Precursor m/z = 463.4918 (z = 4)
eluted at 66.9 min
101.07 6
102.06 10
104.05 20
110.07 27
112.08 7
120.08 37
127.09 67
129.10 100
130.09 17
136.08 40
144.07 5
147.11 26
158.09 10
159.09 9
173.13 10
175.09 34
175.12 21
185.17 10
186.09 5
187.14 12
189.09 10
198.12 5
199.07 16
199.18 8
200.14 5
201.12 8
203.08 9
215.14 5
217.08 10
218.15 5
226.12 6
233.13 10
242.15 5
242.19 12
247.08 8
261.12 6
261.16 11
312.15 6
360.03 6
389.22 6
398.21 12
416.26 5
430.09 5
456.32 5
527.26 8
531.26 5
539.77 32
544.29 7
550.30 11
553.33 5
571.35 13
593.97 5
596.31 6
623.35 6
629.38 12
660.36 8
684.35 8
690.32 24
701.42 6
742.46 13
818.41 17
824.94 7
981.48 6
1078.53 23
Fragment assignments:
  129.10 y1-18
  136.08 imm Y
  175.09 a2
  539.77 y8^2
  110.07 imm H
  147.11 y1
  690.32 y5
  1078.53 y8
  104.05 imm M
  818.41 y6
  130.09 y1-17
  398.21 y3
  550.30 y13^3
  261.16 y2
  102.06 imm E
  203.08 b2
  660.36 y10^2
  527.26 y4
  824.94 y13^2
  596.31 y9^2
  389.22 int. PYK
  981.48 y7
  593.97 y14^3
  531.26 y8-17^2
  456.32 int. TLKI
Proposed sequence: AMDTLKIPYKYEHNK
Confidence in the match: 99%
PTMs: none; Formula: C84H131N21O24S; Monoisotopic mass: 1849.9397 Da; Explained intensity: 53%; From protein: Guanine nucleotide-binding protein G(q) subunit alpha (Gnaq, P21279); Organism: Mus musculus; Measured neutral mass: 1849.938 Da; Order not fixed by the main ion series: D3-L5

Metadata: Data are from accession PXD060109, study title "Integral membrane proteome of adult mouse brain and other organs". The sample is from Mus musculus. The sample: genotype: wild type; material: forebrain; extract: integral membrane fraction (carbonate-extracted); time: adult. Peptides were produced with trypsin as the protease.